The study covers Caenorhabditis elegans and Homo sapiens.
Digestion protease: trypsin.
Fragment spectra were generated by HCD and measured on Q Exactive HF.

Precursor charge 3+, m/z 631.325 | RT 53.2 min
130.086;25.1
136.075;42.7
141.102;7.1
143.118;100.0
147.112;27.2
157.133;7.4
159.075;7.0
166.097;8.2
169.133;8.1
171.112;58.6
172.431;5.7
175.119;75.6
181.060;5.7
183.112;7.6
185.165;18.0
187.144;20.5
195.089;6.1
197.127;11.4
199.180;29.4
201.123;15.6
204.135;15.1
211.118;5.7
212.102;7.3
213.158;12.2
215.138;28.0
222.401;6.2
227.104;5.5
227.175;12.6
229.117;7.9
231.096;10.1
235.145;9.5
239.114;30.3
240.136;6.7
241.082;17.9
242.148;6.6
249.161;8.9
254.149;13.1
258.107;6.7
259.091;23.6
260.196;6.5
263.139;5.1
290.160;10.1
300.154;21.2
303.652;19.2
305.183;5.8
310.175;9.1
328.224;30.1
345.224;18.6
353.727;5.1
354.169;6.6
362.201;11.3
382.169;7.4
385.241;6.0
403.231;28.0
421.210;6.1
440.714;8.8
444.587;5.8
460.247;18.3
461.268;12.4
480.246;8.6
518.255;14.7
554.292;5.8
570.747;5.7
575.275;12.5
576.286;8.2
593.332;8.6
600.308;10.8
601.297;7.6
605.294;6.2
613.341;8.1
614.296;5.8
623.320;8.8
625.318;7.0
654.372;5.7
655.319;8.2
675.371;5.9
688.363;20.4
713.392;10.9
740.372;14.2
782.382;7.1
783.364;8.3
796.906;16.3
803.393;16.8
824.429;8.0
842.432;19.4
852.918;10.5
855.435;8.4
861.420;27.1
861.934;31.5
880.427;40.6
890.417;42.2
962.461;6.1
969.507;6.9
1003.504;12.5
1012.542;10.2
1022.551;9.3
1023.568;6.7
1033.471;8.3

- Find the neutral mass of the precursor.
  1890.953 Da = 3 × (m/z − 1.00728).

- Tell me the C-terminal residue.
  That is arginine (R).

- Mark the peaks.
  175.119 = y1; 403.231 = y3; 518.255 = y4; 655.319 = y5; 783.364 = y6; 880.427 = y7; 440.714 = y7^2+; 576.286 = y9^2+; 740.372 = y12^2+; 796.906 = y13^2+; 861.420 = y14^2+; 171.112 = b2; 300.154 = b3; 1012.542 = b9; 852.918 = y14-NH3^2+; 143.118 = a2; 625.318 = parent-H2O^3+

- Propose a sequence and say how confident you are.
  {"AVELSQLRDPQHDLDR": "99%"}

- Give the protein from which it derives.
  Putative cytochrome b-c1 complex subunit Rieske-like protein 1 (UQCRFS1P1, P0C7P4, Homo sapiens), residues 198 to 213; number of other genes with the same peptide: 1.

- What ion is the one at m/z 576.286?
  m/z 576.286 is due to y9^2+, that is, the last 9 residues (RDPQHDLDR), charge 2+.

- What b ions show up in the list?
  b2, b3 and b9.